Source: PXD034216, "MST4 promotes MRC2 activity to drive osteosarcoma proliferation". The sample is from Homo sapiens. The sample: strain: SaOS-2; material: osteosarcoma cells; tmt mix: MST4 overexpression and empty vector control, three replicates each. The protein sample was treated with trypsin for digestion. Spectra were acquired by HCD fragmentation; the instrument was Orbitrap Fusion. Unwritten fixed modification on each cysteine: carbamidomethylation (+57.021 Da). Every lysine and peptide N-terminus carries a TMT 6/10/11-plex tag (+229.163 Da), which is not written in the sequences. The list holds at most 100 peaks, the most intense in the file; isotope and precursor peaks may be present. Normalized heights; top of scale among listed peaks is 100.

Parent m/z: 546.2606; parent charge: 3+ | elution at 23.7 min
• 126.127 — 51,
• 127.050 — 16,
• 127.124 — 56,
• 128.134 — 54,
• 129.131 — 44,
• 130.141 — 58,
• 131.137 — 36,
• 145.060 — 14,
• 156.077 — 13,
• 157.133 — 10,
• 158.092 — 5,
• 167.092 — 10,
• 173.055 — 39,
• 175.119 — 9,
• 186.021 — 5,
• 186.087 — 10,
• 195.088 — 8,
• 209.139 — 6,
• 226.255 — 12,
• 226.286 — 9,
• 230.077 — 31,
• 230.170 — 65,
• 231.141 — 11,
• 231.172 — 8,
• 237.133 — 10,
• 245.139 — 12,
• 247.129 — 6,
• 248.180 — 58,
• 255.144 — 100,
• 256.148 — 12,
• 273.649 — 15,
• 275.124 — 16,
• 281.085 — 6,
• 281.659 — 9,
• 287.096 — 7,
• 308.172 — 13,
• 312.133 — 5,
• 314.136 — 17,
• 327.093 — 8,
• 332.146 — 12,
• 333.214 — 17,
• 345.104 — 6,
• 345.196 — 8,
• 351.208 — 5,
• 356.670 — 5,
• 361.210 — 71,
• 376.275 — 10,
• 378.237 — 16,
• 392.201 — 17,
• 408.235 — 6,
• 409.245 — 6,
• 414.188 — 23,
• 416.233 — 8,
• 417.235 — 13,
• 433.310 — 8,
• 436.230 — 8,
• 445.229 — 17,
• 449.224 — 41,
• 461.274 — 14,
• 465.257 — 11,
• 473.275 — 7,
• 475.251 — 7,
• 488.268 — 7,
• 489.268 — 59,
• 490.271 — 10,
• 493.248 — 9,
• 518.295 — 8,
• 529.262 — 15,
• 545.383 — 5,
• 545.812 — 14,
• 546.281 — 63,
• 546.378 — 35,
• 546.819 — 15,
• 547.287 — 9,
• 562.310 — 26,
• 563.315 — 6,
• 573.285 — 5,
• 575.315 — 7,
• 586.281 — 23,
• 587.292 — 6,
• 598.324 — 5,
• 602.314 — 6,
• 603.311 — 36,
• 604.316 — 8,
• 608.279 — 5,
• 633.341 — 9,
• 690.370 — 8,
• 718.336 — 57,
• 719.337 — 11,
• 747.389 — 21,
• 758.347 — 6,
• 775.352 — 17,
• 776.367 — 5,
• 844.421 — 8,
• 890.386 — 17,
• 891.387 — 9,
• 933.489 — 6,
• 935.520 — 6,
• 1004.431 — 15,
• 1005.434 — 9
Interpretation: MQGGDGDGGALGHHV
Match confidence: 99%
Next best: none in contention
Calculated monoisotopic mass: 1635.7626 Da; Backbone bonds with an ion: 12 of 14; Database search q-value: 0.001; From protein: Septin-2 (SEPTIN2, Q15019); Protein positions: 347-361; Neutral mass: 1635.760 Da
What each peak is:
126.127,tag reporter
127.124,tag reporter
128.134,tag reporter
129.131,tag reporter
130.141,tag reporter
131.137,tag reporter
145.060,internal-GD-CO
158.092,internal-QG-CO
167.092,internal-GH-CO
173.055,internal-GD
186.087,internal-QG
195.088,internal-GH
230.077,internal-GGD
230.170,cleaved tag
231.172,cleaved tag isotope
237.133,y(2)-H2O
247.129,internal-HH-CO
255.144,y(2)
256.148,y(2) isotope
275.124,internal-HH
281.659,y(5)(2+)
287.096,internal-GGDG
308.172,internal-LGH
332.146,internal-GHH
333.214,a(1)
345.104,internal-GDGD
361.210,b(1)
392.201,y(3)
445.229,internal-LGHH
449.224,y(4)
461.274,a(2)
489.268,b(2)
490.271,b(2) isotope
518.295,a(3)
529.262,b(3)-NH3
562.310,y(5)
563.315,y(5) isotope
575.315,a(4)
586.281,b(4)-NH3
603.311,b(4)
604.316,b(4) isotope
633.341,y(6)
690.370,y(7)
718.336,b(5)
719.337,b(5) isotope
747.389,y(8)
775.352,b(6)
890.386,b(7)
891.387,b(7) isotope
1004.431,b(9)
1005.434,b(9) isotope